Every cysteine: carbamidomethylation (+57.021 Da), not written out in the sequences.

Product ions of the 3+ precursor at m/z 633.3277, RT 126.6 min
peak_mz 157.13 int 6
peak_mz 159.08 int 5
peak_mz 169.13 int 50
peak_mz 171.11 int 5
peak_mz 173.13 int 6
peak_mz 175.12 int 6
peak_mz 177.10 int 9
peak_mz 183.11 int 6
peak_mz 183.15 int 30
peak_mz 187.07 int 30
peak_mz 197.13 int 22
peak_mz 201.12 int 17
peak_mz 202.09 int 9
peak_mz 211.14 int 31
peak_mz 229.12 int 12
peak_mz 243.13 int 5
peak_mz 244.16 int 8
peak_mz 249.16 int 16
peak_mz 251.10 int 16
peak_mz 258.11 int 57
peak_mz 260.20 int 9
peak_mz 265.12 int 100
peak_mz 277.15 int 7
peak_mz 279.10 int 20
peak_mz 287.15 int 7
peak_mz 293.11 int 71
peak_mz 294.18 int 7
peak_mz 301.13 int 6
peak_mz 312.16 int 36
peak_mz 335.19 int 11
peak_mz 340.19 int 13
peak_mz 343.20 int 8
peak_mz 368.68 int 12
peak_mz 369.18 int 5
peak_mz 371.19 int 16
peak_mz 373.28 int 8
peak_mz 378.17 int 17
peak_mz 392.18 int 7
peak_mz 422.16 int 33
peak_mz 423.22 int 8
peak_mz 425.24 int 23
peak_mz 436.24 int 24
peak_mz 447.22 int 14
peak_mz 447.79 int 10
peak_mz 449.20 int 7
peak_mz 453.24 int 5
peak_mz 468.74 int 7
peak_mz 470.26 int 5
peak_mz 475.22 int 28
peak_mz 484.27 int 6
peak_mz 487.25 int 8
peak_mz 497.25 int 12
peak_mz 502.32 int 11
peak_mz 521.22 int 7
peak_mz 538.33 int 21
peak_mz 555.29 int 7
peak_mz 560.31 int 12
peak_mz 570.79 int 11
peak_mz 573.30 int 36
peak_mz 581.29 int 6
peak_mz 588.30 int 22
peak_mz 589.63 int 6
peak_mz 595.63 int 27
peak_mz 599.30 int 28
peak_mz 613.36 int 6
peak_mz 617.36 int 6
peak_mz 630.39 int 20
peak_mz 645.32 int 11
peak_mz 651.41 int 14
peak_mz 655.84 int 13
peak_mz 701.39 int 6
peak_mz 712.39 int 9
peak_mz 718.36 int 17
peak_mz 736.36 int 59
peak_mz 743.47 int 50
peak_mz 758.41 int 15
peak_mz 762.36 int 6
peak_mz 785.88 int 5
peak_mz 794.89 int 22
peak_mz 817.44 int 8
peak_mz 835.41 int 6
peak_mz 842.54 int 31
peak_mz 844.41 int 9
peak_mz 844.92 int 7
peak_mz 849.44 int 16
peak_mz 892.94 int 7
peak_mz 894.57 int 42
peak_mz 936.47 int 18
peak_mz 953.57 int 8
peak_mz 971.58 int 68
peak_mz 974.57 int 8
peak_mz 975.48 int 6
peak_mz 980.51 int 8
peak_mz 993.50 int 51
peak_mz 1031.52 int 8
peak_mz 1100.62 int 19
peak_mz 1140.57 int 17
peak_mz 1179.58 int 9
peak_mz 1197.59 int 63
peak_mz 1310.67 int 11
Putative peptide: LPVDYIGFGSIYHTSTK
Confidence: near certain
Lower-ranked matches: none
Intensity explained: 41% | Backbone bonds with an ion: 14 of 16 | Species: Aquifex aeolicus | Precursor neutral mass: 1896.961 Da | Order taken from the database: S15-K17
Interpreted peaks: y3 (335.19), y4 (436.24), y5 (573.30), y5++ (287.15), y6 (736.36), y6++ (368.68), y7 (849.44), y8 (936.47), y8++ (468.74), y9 (993.50), y9++ (497.25), y10 (1140.57), y10++ (570.79), y11 (1197.59), y11++ (599.30), y12 (1310.67), y12++ (655.84), y14++ (794.89), y16++ (892.94), y16+++ (595.63), b2 (211.14), b4 (425.24), b5 (588.30), b6 (701.39), b7 (758.41), y5-H2O (555.29), y11-H2O (1179.58), y14-H2O++ (785.88), y15-H2O++ (835.41), b10-H2O (1031.52), a2 (183.15), a5 (560.31), int. PVD (312.16), int. VDY (378.17), int. DYI (392.18), int. DYIG (449.20), int. PVDY (475.22), int. PVDYIG (645.32)

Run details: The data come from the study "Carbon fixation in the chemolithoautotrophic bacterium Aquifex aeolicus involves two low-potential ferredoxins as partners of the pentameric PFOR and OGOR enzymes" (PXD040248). Material from Aquifex aeolicus was analysed. Recorded for this sample: strain: VF5; material: cells; medium: SME mineral medium with thiosulfate under H2/CO2; time: late exponential phase; extract: total protein extract (5% SDS), S-Trap digestion. Proteins were subjected to digestion with trypsin. Note that the data were acquired on Q Exactive with HCD fragmentation.